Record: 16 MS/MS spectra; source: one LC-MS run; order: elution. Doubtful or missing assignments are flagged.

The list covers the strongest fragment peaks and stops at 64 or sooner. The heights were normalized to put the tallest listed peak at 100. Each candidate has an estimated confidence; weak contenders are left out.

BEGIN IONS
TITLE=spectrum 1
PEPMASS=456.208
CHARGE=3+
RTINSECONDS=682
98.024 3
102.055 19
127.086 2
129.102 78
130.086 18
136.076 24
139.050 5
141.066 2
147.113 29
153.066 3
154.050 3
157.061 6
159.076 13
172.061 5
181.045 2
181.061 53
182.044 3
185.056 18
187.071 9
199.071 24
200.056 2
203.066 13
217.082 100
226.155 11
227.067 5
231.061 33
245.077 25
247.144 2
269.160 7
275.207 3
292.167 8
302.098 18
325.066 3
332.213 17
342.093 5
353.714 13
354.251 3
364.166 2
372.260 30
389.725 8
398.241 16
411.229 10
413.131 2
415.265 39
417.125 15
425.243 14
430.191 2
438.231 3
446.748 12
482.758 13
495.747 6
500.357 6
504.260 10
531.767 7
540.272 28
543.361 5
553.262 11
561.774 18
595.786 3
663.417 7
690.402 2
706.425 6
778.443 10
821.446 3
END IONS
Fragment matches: y1 +K (147.113), y2 +K (275.207), y3 +P (372.260), y4 +K (500.357), y5 +Y (663.417), y5(2+) (332.213), y6 +D (778.443), y6(2+) (389.725), y7(2+) +A (425.243), y8(2+) +D (482.758), y9(2+) +D (540.272), y1-18 (129.102), y1-17 (130.086), y3-18 (354.251), y10-18(2+) (595.786), int DDA (302.098), int DDAD (417.125), E immonium (102.055), Y immonium (136.076)
Sequence: [Carbamyl]-DEDDADYKPKK
Posterior probability: 0.95
Species: Homo sapiens
Order taken from the database: D1-E2

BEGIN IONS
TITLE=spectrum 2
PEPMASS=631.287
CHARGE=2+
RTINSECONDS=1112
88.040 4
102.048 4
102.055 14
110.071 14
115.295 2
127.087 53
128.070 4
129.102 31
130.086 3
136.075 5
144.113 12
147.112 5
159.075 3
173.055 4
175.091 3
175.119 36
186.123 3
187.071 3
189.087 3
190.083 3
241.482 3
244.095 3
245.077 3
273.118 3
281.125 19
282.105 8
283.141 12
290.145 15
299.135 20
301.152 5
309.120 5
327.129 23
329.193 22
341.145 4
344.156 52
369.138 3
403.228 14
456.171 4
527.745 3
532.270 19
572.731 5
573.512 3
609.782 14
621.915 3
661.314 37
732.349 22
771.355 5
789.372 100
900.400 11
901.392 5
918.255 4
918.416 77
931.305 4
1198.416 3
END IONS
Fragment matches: y1 +R (175.119), y2 +D (290.145), y3 +I (403.228), y4 +E (532.270), y5 +E (661.314), y6 +A (732.349), y7 +G (789.372), y8 +E (918.416), b3 +[Carbamyl]-DGK (344.156), y2-17 (273.118), y7-18 (771.355), y8-18 (900.400), y8-17 (901.392), b3-17 (327.129), b4-17 (456.171), int EG-28 (159.075), int GK (186.123), int EG (187.071), D immonium (88.040), E immonium (102.055)
Sequence: [Carbamyl]-DGKEGAEEIDR
Posterior probability: 0.95
Species: Homo sapiens
Order taken from the database: D1-K3

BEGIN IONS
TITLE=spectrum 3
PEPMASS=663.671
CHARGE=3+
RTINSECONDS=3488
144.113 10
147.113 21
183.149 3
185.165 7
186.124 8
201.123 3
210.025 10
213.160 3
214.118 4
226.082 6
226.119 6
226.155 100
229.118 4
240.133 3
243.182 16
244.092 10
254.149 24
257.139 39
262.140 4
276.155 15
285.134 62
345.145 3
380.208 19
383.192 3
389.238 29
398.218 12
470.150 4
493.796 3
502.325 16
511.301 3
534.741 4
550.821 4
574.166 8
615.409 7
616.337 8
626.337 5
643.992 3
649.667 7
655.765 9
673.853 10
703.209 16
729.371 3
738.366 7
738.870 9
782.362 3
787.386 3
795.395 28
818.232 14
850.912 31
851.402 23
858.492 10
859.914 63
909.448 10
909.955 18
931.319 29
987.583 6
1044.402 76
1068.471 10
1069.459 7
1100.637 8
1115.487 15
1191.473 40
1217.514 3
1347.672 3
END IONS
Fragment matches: y1 +K (147.113), y2 +E (276.155), y3 +L (389.238), y4 +L (502.325), y5 +I (615.409), y7 +DQ (858.492), y8(2+) +K (493.796), y9 +N (1100.637), y9(2+) (550.821), y10(2+) +M (616.337), y11(2+) +D (673.853), y12(2+) +E (738.366), y13(2+) +N (795.395), y14(2+) +E (859.914), y15(2+) +V (909.448), y12-18(2+) (729.371), y14-18(2+) (850.912), y14-17(2+) (851.402), b2-17 (254.149), b3-17 (383.192), a1 (144.113), a2 (243.182), y12(2+) iso1 (738.870), y15(2+) iso1 (909.955)
Sequence: [Carbamyl]-KVENEDMNKDQILLEK
Posterior probability: 0.99
Species: Homo sapiens
Order taken from the database: D10-Q11

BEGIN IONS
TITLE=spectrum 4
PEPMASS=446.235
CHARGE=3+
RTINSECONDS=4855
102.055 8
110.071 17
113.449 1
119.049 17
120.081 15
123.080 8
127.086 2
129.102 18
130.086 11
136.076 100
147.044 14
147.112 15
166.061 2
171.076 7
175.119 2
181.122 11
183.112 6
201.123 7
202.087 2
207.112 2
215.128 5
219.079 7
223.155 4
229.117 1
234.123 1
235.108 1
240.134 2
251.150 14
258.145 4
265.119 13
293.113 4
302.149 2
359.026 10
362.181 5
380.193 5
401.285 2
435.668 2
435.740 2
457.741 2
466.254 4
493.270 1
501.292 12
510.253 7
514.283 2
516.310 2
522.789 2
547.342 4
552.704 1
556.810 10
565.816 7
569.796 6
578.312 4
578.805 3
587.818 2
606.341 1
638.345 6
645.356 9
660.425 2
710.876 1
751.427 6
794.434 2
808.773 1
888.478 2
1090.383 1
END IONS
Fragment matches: y1 +K (147.112), y4 +SFE (510.253), y5 +K (638.345), y6 +L (751.427), y7 +H (888.478), y8(2+) +L (501.292), y9(2+) +E (565.816), b7(2+) (457.741), y1-18 (129.102), y1-17 (130.086), y2-18 (258.145), y7-18(2+) (435.740), y9-18(2+) (556.810), int SF-28 (207.112), int LH-28 (223.155), int SF (235.108), int LH (251.150), int ELH-18 (362.181), int ELH (380.193), E immonium (102.055), H immonium (110.071), F immonium (120.081), Y immonium (136.076)
Sequence: [Carbamyl]-YELHLKSFEK
Posterior probability: 0.99
Species: Homo sapiens
Order taken from the database: F8-E9

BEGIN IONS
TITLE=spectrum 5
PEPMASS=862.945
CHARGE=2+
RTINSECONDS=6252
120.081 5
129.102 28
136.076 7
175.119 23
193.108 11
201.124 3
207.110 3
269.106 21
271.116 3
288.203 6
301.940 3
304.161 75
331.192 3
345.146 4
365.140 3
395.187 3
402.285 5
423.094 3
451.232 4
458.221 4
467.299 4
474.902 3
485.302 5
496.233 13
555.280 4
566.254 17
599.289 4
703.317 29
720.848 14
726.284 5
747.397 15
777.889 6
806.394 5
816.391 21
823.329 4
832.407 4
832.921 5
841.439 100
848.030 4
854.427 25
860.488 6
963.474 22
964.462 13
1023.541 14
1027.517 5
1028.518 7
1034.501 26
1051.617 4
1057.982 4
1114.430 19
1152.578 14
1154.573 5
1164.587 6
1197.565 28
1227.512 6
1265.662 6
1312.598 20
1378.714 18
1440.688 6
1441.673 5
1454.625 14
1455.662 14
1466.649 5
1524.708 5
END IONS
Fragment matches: y1 +R (175.119), y2 +E (304.161), y4 +FD (566.254), y5 +H (703.317), y6 +I (816.391), y7 +F (963.474), y8 +A (1034.501), y9 +Y (1197.565), y9(2+) (599.289), y10 +D (1312.598), y11 +K (1440.688), y11(2+) (720.848), precursor-17(2+) (854.427), F immonium (120.081), Y immonium (136.076)
Sequence: [Carbamyl]-KLKDYAFIHFDER
Posterior probability: 0.99
Species: Homo sapiens
Order taken from the database: K1-L2, F10-D11
Probably co-isolated: LSQELEYLTEDVKR/2 at m/z 861.95, with b2 (201.124), y3 (402.285), b4 (458.221), y6 (747.397), y7 (860.488), y8 (1023.541)

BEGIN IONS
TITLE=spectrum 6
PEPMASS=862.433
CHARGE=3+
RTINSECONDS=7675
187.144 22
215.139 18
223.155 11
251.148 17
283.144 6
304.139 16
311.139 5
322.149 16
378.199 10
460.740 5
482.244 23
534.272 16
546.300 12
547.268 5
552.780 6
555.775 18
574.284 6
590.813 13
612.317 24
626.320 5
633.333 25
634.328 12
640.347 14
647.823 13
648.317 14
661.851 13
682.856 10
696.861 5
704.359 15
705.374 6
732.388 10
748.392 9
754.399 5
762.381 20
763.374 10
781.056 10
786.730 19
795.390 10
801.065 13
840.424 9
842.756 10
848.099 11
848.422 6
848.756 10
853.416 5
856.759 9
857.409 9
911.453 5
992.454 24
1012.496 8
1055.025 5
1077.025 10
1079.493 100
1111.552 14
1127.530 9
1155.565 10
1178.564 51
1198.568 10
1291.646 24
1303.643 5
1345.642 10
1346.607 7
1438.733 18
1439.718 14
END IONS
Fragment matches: y5 (546.300), y6 +S (633.333), y7 +E (762.381), y9 +ET (992.454), y10 +S (1079.493), y11 +V (1178.564), y12 +L (1291.646), y13 +F (1438.733), y20(3+) (786.730), b9(2+) (574.284), b10(2+) +F (647.823), b11(2+) +L (704.359), b14-17(2+) (853.416), precursor-17(3+) (856.759)
Sequence: [Carbamyl]-SPHLEKFHQFLVSETESGNISR
Posterior probability: 0.85
Species: Homo sapiens
Order taken from the database: S1-P2, H3-Q9, E14-T15, G18-R22

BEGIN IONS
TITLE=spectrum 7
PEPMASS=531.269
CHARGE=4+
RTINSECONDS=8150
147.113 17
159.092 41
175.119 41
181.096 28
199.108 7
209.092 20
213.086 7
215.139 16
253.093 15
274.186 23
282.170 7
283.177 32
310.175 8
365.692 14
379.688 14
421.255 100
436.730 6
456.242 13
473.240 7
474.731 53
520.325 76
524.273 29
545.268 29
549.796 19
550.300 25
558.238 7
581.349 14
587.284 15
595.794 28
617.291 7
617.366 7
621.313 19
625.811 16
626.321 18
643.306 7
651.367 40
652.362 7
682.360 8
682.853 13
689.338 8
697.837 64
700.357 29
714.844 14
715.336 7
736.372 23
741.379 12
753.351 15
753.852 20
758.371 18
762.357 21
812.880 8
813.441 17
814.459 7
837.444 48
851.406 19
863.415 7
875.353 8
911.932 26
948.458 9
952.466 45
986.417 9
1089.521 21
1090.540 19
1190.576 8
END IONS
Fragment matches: y1 +R (175.119), y2 +V (274.186), y3 +F (421.255), y4 +V (520.325), y5 +M (651.367), y6 +W (837.444), y7 +D (952.466), y8 +H (1089.521), y8(2+) (545.268), y9 +T (1190.576), y9(2+) (595.794), y11(2+) +GF (697.837), y12(2+) +E (762.357), y13(2+) +T (812.880), y14(2+) +T (863.415), y15(2+) +P (911.932), b11(2+) (643.306), b14(2+) +WMV (851.406), y9-17(2+) (587.284), y12-18(2+) (753.351), y12-17(2+) (753.852), b2-17 (283.177), int PT-18 (181.096), int PT (199.108), int HD (253.093), W immonium (159.092)
Sequence: [Carbamyl]-KKPTTEGFTHDWMVFVR
Posterior probability: 0.99
Species: Homo sapiens
Order taken from the database: K1-K2, G7-F8

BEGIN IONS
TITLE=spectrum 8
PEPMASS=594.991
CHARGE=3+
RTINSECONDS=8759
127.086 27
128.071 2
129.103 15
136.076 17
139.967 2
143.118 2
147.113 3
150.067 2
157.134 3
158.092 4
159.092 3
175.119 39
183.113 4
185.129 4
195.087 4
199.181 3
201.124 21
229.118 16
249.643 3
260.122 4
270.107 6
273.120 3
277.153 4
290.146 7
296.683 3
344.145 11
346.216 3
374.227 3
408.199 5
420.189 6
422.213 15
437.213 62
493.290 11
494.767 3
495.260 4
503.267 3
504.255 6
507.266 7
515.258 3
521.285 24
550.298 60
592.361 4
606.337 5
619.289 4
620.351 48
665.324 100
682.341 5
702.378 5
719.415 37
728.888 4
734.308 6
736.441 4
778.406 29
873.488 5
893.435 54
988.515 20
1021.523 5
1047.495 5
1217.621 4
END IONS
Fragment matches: y1 +R (175.119), y2 +D (290.146), y3 +F (437.213), y4 +I (550.298), y5 +D (665.324), y6 +L (778.406), y7 +D (893.435), b4 (422.213), b5 +V (521.285), b6 +V (620.351), b7 +V (719.415), y1-17 (158.092), y2-17 (273.120), y3-17 (420.189), b5-18 (503.267), b5-17 (504.255), b8-17 (873.488), b9-17 (988.515), b9-17(2+) (494.767), a5 (493.290), int GH (195.087), int DL-28 (201.124), int DL (229.118), int DLD (344.145), int NGHV (408.199)
Sequence: LNGHVVVK[Carbamyl]DLDIFDR
Posterior probability: 0.99
Species: Homo sapiens
Order taken from the database: L1-H4

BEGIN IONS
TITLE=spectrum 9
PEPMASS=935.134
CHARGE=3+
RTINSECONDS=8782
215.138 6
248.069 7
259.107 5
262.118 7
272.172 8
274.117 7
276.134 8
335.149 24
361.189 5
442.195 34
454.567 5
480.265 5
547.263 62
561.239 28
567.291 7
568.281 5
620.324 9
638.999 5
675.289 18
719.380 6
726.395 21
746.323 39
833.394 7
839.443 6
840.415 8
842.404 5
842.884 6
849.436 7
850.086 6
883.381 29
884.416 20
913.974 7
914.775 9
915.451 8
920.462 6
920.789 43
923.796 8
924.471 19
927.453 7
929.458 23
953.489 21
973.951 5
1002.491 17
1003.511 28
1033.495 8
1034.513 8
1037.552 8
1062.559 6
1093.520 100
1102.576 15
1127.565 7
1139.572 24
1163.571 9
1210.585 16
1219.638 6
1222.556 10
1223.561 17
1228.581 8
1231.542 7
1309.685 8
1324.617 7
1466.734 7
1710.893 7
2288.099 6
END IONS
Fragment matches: y2 +C[Carbamidomethyl]R (335.149), y4 +PE (561.239), y5 +N (675.289), y6 +A (746.323), y7 +H (883.381), y7(2+) (442.195), y9 +PL (1093.520), y9(2+) (547.263), y10 +E (1222.556), y14(2+) (833.394), y17(2+) +WIT (1033.495), b8 (924.471), b9 +I (1037.552), b7-17(2+) (361.189), precursor-17(3+) (929.458), int IT (215.138), int SW (274.117)
Sequence: [Carbamyl]-TLAGHSKWITGLSWEPLHANPEC[Carbamidomethyl]R
Posterior probability: 0.75
Lower-ranked matches: TLAGHSK[Carbamyl]WITGLSWEPLHANPEC[Carbamidomethyl]R, 0.10
Species: Homo sapiens

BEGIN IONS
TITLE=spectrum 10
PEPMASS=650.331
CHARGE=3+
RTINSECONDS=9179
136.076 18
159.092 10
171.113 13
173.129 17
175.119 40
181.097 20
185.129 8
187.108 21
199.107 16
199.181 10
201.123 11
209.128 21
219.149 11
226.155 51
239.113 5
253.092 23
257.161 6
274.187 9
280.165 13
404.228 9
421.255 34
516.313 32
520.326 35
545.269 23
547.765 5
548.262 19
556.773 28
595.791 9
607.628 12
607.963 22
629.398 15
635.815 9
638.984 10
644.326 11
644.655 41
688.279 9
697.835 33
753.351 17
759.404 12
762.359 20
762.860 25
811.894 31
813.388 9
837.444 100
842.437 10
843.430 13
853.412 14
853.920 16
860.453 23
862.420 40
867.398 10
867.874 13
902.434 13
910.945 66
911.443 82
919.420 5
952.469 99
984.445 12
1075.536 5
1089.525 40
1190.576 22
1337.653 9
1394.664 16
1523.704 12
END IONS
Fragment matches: y1 +R (175.119), y2 +V (274.187), y3 +F (421.255), y4 +V (520.326), y6 +WM (837.444), y7 +D (952.469), y8 +H (1089.525), y8(2+) (545.269), y9 +T (1190.576), y9(2+) (595.791), y10 +F (1337.653), y11 +G (1394.664), y11(2+) (697.835), y12 +E (1523.704), y12(2+) (762.359), y13(2+) +V (811.894), y14(2+) +T (862.420), y15(2+) +P (910.945), y15(3+) (607.628), b2 +KP (226.155), b7 (759.404), b8 +T (860.453), b10(2+) +HD (556.773), y2-17 (257.161), y3-17 (404.228), y12-18(2+) (753.351), y14-18(2+) (853.412), y15-17(2+) (902.434), b2-17 (209.128), b8-18 (842.437), b8-17 (843.430), b10-18(2+) (547.765), b10-17(2+) (548.262), precursor-18(3+) (644.326), precursor-17(3+) (644.655), int PT-28 (171.113), int TV-28 (173.129), int PT-18 (181.097), int PT (199.107), int TV (201.123), int TH (239.113), int HD (253.092), W immonium (159.092), y15(3+) iso1 (607.963), y12(2+) iso1 (762.860), y14-18(2+) iso1 (853.920), y15(2+) iso1 (911.443)
Sequence: KPTVEGFTHDWMVFVR
Posterior probability: 0.99
Species: Homo sapiens
Order taken from the database: W11-M12

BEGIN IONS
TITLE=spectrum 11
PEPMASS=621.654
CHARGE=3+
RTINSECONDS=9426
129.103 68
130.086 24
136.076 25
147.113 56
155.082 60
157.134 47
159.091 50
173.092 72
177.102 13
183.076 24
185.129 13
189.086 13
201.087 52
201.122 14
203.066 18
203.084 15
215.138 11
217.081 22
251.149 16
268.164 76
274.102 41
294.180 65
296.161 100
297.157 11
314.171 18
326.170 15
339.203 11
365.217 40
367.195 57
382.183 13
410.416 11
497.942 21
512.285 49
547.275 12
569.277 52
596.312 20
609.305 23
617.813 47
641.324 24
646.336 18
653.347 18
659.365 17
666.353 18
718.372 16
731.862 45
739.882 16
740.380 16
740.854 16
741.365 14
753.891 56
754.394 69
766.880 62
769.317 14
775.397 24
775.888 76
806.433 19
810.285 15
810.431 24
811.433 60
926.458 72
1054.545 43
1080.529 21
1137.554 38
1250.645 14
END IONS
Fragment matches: y1 +K (147.113), y2 +F (294.180), y3 +A (365.217), y4 +F (512.285), y5 +E (641.324), y7 +GI (811.433), y8 +D (926.458), y10(2+) +HK[Carbamyl] (617.813), y12(2+) +ML (739.882), y13(2+) +A (775.397), b2 +EA (201.087), b3 +I (314.171), y1-18 (129.103), y1-17 (130.086), y9-17 (1080.529), y10-17(2+) (609.305), y13-17(2+) (766.880), b2-18 (183.076), b3-18 (296.161), b4-18 (367.195), b13-18(2+) (740.854), b13-17(2+) (741.365), a2 (173.092), int AI-28 (157.134), int AI (185.129), int AM (203.084), int LH (251.149), y12(2+) iso1 (740.380)
Sequence: EAIAMLHK[Carbamyl]DGIEFAFK
Posterior probability: 0.70
Lower-ranked matches: [Carbamyl]-EAIAMLHKDGIEFAFK, 0.30
Species: Homo sapiens

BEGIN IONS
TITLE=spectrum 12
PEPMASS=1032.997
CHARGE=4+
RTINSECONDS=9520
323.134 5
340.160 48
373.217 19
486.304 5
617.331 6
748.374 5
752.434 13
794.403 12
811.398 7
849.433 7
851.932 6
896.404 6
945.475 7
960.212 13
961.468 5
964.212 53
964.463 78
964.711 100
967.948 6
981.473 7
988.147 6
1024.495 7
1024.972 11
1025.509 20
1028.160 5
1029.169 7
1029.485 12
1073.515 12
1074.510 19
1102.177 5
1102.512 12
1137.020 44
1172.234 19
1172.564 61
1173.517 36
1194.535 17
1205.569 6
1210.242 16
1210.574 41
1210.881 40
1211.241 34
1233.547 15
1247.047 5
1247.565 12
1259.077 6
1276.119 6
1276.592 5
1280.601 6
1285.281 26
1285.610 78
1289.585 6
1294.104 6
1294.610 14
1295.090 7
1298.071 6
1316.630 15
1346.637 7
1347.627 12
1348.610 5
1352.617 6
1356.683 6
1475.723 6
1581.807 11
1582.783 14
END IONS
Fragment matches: y3 +PTR (373.217), y4 +L (486.304), y6 +MM (748.374), y7 +T (849.433), y9 +SH (1073.515), y10 +C[Carbamidomethyl] (1233.547), y11 +L (1346.637), y13(2+) +LK (794.403), y14(2+) +D (851.932), y19(2+) (1137.020), y20(2+) +D (1194.535), y22(2+) +AK (1294.104), y29(3+) (1102.177), y31(3+) +PL (1172.234), y32(3+) +N (1210.242), y34(4+) +PQ (964.212), b34(3+) (1285.281), y22-17(2+) (1285.610), b22-17(2+) (1205.569), int PQN (340.160), y34(4+) iso1 (964.463), y34(4+) iso2 (964.711), y29(3+) iso1 (1102.512), y31(3+) iso1 (1172.564), y32(3+) iso1 (1210.574), y22(2+) iso1 (1294.610)
Sequence: FQPQNPLSGAQQFVAKDPQDDDDLKLC[Carbamidomethyl]SHTMMLPTR
Posterior probability: 0.90
Species: Homo sapiens
Order taken from the database: F1-Q2, P3-Q4, P6-L7, S8-V14, A15-K16, P18-D22, L24-K25, S28-H29, T35-R36

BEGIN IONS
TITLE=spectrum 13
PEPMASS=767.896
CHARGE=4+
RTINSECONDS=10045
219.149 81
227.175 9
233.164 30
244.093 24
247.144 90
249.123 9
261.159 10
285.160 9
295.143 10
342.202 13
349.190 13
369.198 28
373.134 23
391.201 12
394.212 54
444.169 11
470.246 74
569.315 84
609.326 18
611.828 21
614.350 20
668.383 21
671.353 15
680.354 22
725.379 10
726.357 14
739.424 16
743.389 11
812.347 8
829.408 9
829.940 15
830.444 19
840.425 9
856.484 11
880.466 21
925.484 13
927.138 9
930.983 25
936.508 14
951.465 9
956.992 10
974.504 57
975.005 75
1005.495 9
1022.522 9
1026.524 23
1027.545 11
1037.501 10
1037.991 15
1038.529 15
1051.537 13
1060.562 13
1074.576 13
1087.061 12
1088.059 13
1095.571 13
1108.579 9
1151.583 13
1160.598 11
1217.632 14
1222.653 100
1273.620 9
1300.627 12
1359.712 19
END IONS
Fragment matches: y3 +GHR (369.198), y4 +T (470.246), y5 +V (569.315), y5(2+) (285.160), y6 +V (668.383), y7 +A (739.424), y9 +GE (925.484), y10 +T (1026.524), y12 +PV (1222.653), y12(2+) (611.828), y13 +H (1359.712), y13(2+) (680.354), y15(2+) +WL (829.940), y16(2+) +T (880.466), y17(2+) +T (930.983), y18(2+) +S (974.504), y20(2+) +AK[Carbamyl] (1095.571), b2 +VF (247.144), b3 +F (394.212), y11-17 (1108.579), y13-18(2+) (671.353), y19-17(2+) (1051.537), y20-17(2+) (1087.061), y21-17(2+) (1151.583), a2 (219.149), int FI-28 (233.164), int NE (244.093), int FI (261.159), int FF (295.143), int NEE (373.134), int NEEA (444.169), y15(2+) iso1 (830.444), y18(2+) iso1 (975.005)
Sequence: VFFINEEAK[Carbamyl]STTWLHPVTGEAVVTGHR
Posterior probability: 0.65
Lower-ranked matches: [Carbamyl]-VFFINEEAKSTTWLHPVTGEAVVTGHR, 0.30
Species: Homo sapiens

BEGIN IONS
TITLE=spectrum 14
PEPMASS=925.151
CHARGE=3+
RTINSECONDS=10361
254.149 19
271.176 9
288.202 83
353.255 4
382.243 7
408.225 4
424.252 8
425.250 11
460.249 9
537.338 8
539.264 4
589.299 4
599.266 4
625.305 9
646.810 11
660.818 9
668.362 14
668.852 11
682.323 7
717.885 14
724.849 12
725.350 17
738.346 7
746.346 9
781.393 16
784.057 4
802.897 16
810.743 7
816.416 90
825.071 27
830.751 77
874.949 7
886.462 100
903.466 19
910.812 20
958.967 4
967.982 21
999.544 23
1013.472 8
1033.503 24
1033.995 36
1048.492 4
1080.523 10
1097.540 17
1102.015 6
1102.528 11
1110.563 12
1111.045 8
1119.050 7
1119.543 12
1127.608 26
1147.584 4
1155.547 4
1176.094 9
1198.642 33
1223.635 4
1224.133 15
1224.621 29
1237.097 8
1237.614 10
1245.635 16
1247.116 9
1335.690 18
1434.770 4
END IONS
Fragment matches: y2 +LR (288.202), y4 +GD (460.249), y5 +E (589.299), y8 +PSL (886.462), y9 +L (999.544), y10 +Q (1127.608), y11 +A (1198.642), y12 +H (1335.690), y12(2+) (668.362), y13 +V (1434.770), y13(2+) (717.885), y17(2+) (874.949), y18(2+) +G (903.466), y19(2+) +E (967.982), y20(2+) +M (1033.503), y21(2+) +K (1097.540), y24(2+) +PGV (1224.133), y24(3+) (816.416), b4 (424.252), y2-17 (271.176), y10-17 (1110.563), y19-18(2+) (958.967), int PGV (254.149), int PGVK (382.243), int PSLEGD (599.266)
Sequence: [Carbamyl]-IGIPGVKMEGGGAEVHAQLPSLEGDLR
Posterior probability: 0.95
Species: Homo sapiens
Order taken from the database: I1-I3, G5-V6, G11-E14, P20-L22, G24-D25, L26-R27

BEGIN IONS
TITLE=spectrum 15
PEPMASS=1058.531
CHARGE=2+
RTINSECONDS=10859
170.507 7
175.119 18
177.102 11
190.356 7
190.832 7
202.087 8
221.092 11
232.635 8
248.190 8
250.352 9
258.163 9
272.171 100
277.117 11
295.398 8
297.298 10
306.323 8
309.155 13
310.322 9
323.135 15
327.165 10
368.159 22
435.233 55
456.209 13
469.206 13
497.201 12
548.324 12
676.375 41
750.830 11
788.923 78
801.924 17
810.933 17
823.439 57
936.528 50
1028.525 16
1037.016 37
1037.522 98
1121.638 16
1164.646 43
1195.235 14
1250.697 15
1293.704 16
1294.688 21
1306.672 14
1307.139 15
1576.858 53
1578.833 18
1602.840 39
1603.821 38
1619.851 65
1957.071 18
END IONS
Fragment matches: y1 +R (175.119), y2 +P (272.171), y3 +Y (435.233), y4 +L (548.324), y5 +Q (676.375), y6 +F (823.439), y7 +L (936.528), y9 +GK[Carbamyl] (1164.646), y10 +E (1293.704), y13 +PTQ (1619.851), b2 +YG (221.092), b3 +F (368.159), b4 +E (497.201), y13-17 (1602.840), y13-17(2+) (801.924), a4 (469.206), int FE (277.117), int PTQ-18 (309.155), int PTQ (327.165), int EPTQ (456.209)
Sequence: YGFEPTQEGK[Carbamyl]LFQLYPR
Posterior probability: 0.75
Lower-ranked matches: [Carbamyl]-YGFEPTQEGKLFQLYPR, 0.25
Species: Homo sapiens

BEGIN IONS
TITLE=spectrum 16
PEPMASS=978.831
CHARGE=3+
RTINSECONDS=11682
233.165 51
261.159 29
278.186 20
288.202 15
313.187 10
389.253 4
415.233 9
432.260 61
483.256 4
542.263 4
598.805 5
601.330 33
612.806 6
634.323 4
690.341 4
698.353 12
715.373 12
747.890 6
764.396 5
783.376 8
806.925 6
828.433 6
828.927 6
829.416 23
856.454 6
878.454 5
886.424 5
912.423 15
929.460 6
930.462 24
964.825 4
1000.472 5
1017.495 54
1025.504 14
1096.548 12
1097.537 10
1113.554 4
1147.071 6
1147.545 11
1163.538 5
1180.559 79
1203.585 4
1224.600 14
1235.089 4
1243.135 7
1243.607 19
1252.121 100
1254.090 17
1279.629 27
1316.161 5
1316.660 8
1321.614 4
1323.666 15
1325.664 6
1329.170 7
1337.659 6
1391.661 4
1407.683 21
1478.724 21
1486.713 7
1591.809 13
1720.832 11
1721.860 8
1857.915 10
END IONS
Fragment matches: y2 +LR (288.202), y5 +PSE (601.330), y6 +N (715.373), y7 +N (829.416), y8 +T (930.462), y9 +S (1017.495), y10 +Y (1180.559), y11 +V (1279.629), y12 +Q (1407.683), y13 +A (1478.724), y14 +L (1591.809), y15 +E (1720.832), y16 +H (1857.915), y16(2+) (929.460), y21(2+) (1203.585), y22(2+) +P (1252.121), y23(2+) +K (1316.161), b3 +[Carbamyl]-FIK (432.260), b13(2+) (764.396), b14(2+) +Q (828.433), y6-17 (698.353), y9-17 (1000.472), y10-17 (1163.538), y22-17(2+) (1243.607), b3-17 (415.233), b5-17(2+) (313.187), b11-18 (1325.664), int PLSNA (483.256), b14(2+) iso1 (828.927), y23(2+) iso1 (1316.660)
Sequence: [Carbamyl]-FIKPLSNAYHELAQVYSTNNPSELR
Posterior probability: 0.95
Lower-ranked matches: FIK[Carbamyl]PLSNAYHELAQVYSTNNPSELR, 0.05
Species: Homo sapiens
Order taken from the database: F1-I2, L5-Y9, P21-E23, L24-R25

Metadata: Species of origin: Homo sapiens. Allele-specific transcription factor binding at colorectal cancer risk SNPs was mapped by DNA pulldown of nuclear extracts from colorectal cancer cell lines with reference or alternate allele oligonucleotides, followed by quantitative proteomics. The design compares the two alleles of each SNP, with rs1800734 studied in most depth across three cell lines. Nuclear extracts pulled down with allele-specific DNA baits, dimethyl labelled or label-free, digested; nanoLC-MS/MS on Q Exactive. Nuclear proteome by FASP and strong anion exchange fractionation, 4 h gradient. Sample details: strain: LoVo. Proteins were subjected to digestion with trypsin. Fragmented using HCD.